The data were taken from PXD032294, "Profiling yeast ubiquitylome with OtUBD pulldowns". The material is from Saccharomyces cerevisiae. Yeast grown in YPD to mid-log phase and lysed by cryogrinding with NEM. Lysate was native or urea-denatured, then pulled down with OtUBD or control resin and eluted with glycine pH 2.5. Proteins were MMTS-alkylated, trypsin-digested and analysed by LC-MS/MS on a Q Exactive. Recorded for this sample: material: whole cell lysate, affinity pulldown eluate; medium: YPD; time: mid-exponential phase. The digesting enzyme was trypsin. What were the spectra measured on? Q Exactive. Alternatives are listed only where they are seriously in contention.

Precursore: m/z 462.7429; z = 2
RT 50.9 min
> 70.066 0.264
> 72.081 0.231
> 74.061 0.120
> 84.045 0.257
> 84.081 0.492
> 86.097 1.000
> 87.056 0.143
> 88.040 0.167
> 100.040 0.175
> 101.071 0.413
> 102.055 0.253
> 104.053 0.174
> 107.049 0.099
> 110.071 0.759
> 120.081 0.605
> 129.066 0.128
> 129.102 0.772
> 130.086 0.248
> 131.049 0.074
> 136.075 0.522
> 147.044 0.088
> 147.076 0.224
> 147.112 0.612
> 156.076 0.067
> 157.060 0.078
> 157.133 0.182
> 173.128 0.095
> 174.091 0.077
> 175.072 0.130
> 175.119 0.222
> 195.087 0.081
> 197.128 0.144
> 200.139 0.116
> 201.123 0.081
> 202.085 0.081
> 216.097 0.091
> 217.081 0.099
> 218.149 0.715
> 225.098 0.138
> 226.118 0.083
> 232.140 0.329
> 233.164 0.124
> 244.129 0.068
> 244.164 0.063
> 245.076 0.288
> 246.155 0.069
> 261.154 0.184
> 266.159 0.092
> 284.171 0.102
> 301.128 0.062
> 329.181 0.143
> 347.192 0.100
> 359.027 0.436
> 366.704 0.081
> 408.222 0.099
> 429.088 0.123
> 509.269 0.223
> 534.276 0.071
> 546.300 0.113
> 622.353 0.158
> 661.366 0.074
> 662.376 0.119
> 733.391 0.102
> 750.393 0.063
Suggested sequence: SSQLTFNK 99%
Calculated monoisotopic mass: 923.4712 Da; Bond coverage: 6 of 7; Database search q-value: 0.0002; Species: Saccharomyces cerevisiae; Residues whose order the peaks leave open: none
Peak assignments:
ion	m/z
T immonium	74.061
Q-17 immonium	84.045
K-17 immonium	84.081
L/I immonium	86.097
N immonium	87.056
Q immonium	101.071
F immonium	120.081
y1-18	129.102
y1-17	130.086
a2	147.076
y1	147.112
b2-18	157.060
b2	175.072
y2-17	244.129
y2	261.154
int SQL	329.181
y6-18^2+	366.704
y3	408.222
y4	509.269
y5	622.353
y6-17	733.391